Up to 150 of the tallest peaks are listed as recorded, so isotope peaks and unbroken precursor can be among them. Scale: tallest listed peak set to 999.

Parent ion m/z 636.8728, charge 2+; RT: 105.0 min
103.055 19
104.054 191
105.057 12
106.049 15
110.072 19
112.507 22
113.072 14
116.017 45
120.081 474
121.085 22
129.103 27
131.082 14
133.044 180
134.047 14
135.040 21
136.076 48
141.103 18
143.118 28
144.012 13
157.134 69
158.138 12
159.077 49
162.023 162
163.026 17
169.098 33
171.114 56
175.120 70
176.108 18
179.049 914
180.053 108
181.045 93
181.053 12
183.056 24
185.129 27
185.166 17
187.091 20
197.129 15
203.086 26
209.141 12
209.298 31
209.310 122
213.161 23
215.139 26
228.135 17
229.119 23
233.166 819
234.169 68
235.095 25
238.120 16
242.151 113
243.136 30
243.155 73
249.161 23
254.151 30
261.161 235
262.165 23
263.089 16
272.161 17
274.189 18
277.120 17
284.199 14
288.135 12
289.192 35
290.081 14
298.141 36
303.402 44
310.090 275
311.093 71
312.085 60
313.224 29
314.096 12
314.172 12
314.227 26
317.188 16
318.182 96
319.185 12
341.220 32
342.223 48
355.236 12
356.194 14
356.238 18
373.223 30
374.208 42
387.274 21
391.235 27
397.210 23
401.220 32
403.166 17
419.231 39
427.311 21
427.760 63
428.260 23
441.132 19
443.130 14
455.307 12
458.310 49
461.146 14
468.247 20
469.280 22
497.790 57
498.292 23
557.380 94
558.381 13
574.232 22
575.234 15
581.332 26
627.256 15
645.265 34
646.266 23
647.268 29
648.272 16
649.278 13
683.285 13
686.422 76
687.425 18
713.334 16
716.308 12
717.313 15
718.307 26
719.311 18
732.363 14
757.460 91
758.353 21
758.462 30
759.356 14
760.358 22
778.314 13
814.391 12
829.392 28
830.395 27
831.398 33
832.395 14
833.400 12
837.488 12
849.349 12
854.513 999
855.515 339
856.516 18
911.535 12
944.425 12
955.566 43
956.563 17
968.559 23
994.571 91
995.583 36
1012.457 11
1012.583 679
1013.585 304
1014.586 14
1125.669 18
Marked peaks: y1 175.12; y2 274.19; y3 387.27; y4 458.31; y5 557.38; y6 686.42; y7 757.46; y8 854.51; y8^2 427.76; y9 955.57; y10 1012.58; y11 1125.67; b2 261.16; b3 318.18; b4 419.23; y8-NH3 837.49; y9-H2O^2 469.28; y10-H2O 994.57; y10-H2O^2 497.79; b4-H2O 401.22; a2 233.17; a4 391.24; int. GT-CO 131.08; int. PA-CO 141.10; int. IG-CO 143.12; int. AL-CO 157.13; int. GT 159.08; int. PA 169.10; int. IG 171.11; int. AL 185.13; int. LV-CO 185.17; int. LV 213.16; int. EV 229.12; int. IGT-H2O 254.15; int. IGT 272.16; int. VAL 284.20; int. PAE 298.14; int. PAEV 397.21; int. PAEVA 468.25; int. PAEVAL 581.33; imm F 120.08; imm F+i 121.09; int. AL-CO+i 158.14; a2+i 234.17; b2+i 262.17; b3+i 319.19; y8^2+i 428.26; y10-H2O^2+i 498.29; y5+i 558.38; y6+i 687.43; y7+i 758.46; y8+i 855.52; y8+2i 856.52; y9+i 956.56; y10-H2O+i 995.58; y10+i 1013.59; y10+2i 1014.59
Putative peptide: FIGTPAEVALVR
Certainty: almost certain, 99%
Mods: none; Molecular formula: C59H97N15O16; Backbone bonds with an ion: 11 of 11; Protein: Mitochondrial 2-oxoglutarate/malate carrier protein (Dmel\CG1907, Q9VAJ9); Species: Drosophila melanogaster; Measured neutral mass: 1271.731 Da; Residues the ladder does not order: none

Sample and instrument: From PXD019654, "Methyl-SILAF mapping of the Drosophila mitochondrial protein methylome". Species: Drosophila melanogaster. Protease: trypsin. Fragmentation type: HCD.